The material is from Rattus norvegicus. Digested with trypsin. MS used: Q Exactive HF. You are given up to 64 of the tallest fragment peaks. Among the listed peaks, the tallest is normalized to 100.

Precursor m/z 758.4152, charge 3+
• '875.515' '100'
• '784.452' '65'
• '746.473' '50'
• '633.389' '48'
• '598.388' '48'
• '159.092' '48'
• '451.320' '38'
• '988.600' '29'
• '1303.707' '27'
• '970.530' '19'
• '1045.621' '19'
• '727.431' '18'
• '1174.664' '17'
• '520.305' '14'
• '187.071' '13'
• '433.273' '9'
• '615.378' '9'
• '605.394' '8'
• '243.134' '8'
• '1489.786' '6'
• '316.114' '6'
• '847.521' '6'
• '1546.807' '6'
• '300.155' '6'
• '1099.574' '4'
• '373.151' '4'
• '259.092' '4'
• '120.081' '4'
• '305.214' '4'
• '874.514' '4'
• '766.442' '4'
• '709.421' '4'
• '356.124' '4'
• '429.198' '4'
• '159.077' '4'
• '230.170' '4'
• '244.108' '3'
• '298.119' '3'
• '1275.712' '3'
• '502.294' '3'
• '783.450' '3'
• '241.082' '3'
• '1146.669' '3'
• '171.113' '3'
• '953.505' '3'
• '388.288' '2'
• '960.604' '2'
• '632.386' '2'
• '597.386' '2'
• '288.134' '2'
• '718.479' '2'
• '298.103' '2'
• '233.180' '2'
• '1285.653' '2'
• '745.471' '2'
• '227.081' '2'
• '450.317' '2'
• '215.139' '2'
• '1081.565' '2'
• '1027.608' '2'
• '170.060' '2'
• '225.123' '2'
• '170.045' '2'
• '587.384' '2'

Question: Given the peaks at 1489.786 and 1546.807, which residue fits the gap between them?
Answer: The spacing comes out at 57.021. That corresponds to glycine (G), residue mass 57.021.

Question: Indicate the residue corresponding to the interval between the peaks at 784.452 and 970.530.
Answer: The spacing comes out at 186.078. That corresponds to tryptophan (W), residue mass 186.079.

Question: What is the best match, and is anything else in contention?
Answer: [TMTpro]-QSILELGEEWGEFK[TMTpro] (99%)

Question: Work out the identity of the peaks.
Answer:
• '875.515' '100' b5
• '784.452' '65' y4
• '746.473' '50' b4
• '633.389' '48' b3
• '598.388' '48' y2
• '159.092' '48' imm W
• '451.320' '38' y1
• '988.600' '29' b6
• '1303.707' '27' b9
• '970.530' '19' y5
• '1045.621' '19' b7
• '727.431' '18' y3
• '1174.664' '17' b8
• '520.305' '14' b2
• '187.071' '13' internal-GE
• '433.273' '9' b1
• '615.378' '9' b3-H2O
• '605.394' '8' a3
• '243.134' '8' internal-LE
• '1489.786' '6' b10
• '316.114' '6' internal-GEE
• '847.521' '6' a5
• '1546.807' '6' b11
• '300.155' '6' internal-ELG
• '1099.574' '4' y6
• '373.151' '4' internal-EWG
• '259.092' '4' internal-EE
• '120.081' '4' imm F
• '305.214' '4' cleaved tag
• '874.514' '4' n/a
• '766.442' '4' y4-H2O
• '709.421' '4' y3-H2O
• '356.124' '4' n/a
• '429.198' '4' internal-ELGE
• '159.077' '4' internal-GE-CO
• '230.170' '4' n/a
• '244.108' '3' internal-WG
• '298.119' '3' n/a
• '1275.712' '3' a9
• '502.294' '3' b2-H2O
• '783.450' '3' n/a
• '241.082' '3' internal-EE-H2O
• '1146.669' '3' a8
• '171.113' '3' internal-LG
• '953.505' '3' y5-NH3
• '388.288' '2' n/a
• '960.604' '2' a6
• '632.386' '2' n/a
• '597.386' '2' n/a
• '288.134' '2' n/a
• '718.479' '2' a4
• '298.103' '2' internal-GEE-H2O
• '233.180' '2' n/a
• '1285.653' '2' n/a
• '745.471' '2' n/a
• '227.081' '2' n/a
• '450.317' '2' n/a
• '215.139' '2' internal-LE-CO
• '1081.565' '2' y6-H2O
• '1027.608' '2' b7-H2O
• '170.060' '2' n/a
• '225.123' '2' internal-LE-H2O
• '170.045' '2' n/a
• '587.384' '2' n/a

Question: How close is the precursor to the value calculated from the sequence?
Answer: Using the theoretical m/z of 758.4152, one obtains an error of +0.1 ppm.

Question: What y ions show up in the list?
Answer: y1, y2, y3, y4, y5 and y6.